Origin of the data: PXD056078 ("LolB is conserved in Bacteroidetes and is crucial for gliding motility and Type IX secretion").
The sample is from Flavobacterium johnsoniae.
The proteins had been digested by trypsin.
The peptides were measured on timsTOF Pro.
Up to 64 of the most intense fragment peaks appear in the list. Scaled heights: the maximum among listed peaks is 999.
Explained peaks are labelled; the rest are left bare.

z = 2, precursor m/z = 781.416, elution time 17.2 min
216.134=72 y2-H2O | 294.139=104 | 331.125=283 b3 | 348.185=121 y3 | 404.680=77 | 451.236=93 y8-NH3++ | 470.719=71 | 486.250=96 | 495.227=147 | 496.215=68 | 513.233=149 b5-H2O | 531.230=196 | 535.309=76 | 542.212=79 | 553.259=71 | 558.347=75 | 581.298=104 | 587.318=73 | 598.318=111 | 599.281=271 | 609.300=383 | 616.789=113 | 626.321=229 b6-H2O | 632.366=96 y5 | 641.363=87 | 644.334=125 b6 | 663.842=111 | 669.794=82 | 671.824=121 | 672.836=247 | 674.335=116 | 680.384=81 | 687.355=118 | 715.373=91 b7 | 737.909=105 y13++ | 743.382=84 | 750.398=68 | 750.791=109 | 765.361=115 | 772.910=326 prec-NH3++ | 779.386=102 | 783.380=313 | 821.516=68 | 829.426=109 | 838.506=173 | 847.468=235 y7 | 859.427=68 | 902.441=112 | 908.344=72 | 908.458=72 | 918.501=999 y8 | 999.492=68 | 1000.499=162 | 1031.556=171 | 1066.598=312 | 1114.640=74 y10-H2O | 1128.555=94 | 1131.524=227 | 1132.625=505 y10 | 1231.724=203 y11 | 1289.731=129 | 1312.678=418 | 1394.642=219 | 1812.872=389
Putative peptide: SNEVTLANTK(cam)VNSK (prob. 70%) / anything else (prob. 30%)